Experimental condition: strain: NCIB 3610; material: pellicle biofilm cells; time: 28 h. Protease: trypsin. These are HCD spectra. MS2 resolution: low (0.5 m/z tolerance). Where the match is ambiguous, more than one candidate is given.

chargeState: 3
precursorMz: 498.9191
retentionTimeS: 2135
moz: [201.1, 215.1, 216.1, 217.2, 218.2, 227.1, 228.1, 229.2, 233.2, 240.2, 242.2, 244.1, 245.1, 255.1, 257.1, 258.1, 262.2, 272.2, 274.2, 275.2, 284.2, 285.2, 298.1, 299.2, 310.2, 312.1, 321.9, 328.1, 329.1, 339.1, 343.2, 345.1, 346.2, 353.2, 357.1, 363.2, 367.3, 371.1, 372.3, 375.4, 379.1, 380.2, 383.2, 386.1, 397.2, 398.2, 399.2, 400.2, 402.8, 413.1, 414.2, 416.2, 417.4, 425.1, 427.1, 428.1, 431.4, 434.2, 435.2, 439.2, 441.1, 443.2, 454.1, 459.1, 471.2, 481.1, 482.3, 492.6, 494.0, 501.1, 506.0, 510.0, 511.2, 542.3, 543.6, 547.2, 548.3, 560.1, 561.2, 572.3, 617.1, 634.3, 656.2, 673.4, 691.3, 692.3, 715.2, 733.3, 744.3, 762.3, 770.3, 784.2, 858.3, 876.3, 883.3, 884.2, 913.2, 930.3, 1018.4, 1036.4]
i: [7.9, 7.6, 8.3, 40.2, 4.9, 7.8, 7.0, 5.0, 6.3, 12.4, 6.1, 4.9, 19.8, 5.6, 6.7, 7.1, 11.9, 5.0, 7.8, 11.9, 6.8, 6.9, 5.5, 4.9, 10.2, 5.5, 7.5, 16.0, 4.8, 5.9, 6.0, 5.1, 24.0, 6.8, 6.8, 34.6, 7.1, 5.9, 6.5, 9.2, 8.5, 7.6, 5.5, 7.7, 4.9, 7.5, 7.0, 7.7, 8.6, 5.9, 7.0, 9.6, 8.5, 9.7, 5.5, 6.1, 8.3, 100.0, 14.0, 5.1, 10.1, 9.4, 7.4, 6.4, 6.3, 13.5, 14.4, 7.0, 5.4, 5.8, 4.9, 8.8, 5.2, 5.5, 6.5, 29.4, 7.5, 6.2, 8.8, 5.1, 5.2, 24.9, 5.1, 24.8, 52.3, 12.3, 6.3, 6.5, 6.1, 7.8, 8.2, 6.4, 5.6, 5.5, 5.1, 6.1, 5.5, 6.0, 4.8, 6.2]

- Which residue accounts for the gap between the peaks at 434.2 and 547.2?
  It works out to 113.0, which fits leucine or isoleucine (L/I) (residue mass 113.1).

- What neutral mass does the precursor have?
  1493.735 Da = 3 × (m/z − 1.00728).

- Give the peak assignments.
  262.2: y2 +SR
363.2: y3 +T
434.2: y4 +A
547.2: y5 +I
634.3: y6 +S
1036.4: y10
245.1: b2 +IM
310.2: b5^2 +TIC[Carbamidomethyl]
733.3: b6 +N
402.8: b7^2 +A
431.4: b8^2 +G
244.1: y2-H2O
416.2: y4-H2O
227.1: b2-H2O
328.1: b3-H2O
217.2: a2
346.2: b3 or y7^2
691.3: y13^2 or y7
435.2: y4 isotope
548.3: y5 isotope

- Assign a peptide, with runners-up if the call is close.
  1. IMTIC[Carbamidomethyl]NAGSIATSR: 99%

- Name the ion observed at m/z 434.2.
  m/z 434.2 represents y4, namely the last 4 residues (ATSR), charge 1+.